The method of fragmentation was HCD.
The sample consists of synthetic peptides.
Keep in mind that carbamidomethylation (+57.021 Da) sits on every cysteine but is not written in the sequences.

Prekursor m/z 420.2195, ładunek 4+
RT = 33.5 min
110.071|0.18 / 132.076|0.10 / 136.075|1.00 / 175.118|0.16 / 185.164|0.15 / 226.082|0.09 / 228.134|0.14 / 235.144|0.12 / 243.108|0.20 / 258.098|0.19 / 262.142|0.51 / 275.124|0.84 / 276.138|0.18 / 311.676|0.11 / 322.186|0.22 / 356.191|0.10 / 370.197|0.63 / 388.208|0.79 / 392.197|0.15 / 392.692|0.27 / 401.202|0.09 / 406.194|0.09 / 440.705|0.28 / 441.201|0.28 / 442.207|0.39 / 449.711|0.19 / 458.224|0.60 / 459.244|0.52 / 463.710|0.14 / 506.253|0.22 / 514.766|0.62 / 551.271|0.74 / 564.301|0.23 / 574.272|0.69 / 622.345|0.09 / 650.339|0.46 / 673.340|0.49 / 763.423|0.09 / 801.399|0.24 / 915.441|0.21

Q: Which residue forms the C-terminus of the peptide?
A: Arginine [R].

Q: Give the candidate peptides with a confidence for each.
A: {"HHIYVLNQVDHFR": "99%"}

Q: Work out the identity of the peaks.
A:
m/z 175.118: y1
m/z 322.186: y2
m/z 459.244: y3
m/z 574.272: y4
m/z 673.340: y5
m/z 801.399: y6
m/z 401.202: y6^2
m/z 915.441: y7
m/z 458.224: y7^2
m/z 514.766: y8^2
m/z 564.301: y9^2
m/z 275.124: b2
m/z 388.208: b3
m/z 551.271: b4
m/z 276.138: b4^2
m/z 650.339: b5
m/z 763.423: b6
m/z 392.197: y6-18^2
m/z 392.692: y6-17^2
m/z 449.711: y7-17^2
m/z 506.253: y8-17^2
m/z 370.197: b3-18
m/z 622.345: a5
m/z 228.134: internal-LN
m/z 243.108: internal-NQ
m/z 356.191: internal-LNQ
m/z 110.071: immonium H
m/z 136.075: immonium Y